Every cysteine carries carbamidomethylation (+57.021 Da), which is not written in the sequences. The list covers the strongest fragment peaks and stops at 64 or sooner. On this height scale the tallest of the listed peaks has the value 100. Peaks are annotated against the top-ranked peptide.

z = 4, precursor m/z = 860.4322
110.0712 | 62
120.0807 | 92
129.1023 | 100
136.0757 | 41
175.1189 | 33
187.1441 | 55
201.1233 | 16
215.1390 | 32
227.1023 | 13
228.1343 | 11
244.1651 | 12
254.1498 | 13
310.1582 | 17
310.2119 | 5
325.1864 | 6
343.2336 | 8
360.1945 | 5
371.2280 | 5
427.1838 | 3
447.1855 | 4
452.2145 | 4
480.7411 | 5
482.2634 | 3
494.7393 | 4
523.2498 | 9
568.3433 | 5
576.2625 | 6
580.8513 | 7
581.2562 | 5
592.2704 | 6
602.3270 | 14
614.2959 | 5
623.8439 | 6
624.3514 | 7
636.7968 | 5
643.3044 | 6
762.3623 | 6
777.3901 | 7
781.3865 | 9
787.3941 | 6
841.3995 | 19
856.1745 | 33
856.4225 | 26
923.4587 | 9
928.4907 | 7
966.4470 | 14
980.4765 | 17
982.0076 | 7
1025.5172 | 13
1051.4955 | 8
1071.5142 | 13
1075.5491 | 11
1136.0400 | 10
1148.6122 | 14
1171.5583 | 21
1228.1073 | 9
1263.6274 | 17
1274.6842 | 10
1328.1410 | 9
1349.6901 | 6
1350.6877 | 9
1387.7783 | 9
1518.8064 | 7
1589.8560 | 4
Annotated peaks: 136.0757 = immonium Y; 175.1189 = y1; 187.1441 = a2; 215.1390 = b2; 244.1651 = a3; 254.1498 = b3-H2O; 343.2336 = a4; 371.2280 = b4; 482.2634 = b5-H2O; 777.3901 = y6; 781.3865 = y19(3+); 856.1745 = prec-NH3(4+); 856.4225 = prec-NH3(4+)+i; 923.4587 = y23(3+); 980.4765 = y25(3+); 1071.5142 = y17(2+); 1136.0400 = y18(2+); 1171.5583 = y19(2+); 1228.1073 = y20(2+); 1263.6274 = y21(2+); 1328.1410 = y22(2+)
Top hit: LTGVEGNLEALAEYACKLSEQKEQLVETCR
P(correct): 90%
Close rivals: -
Elemental formula: C145H240N40O52S2
Error: +5.5 ppm
Bond coverage: 12 of 29
Precursor neutral mass: 3437.700 Da
Order not shown by the fragments: L1-T2, G3-V4, G6-N7, Y14-Q24, L25-C29

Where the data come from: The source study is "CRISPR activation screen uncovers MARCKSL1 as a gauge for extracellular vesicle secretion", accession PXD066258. The analysed material came from Homo sapiens. The protease used was trypsin. Note that fragmentation was by HCD.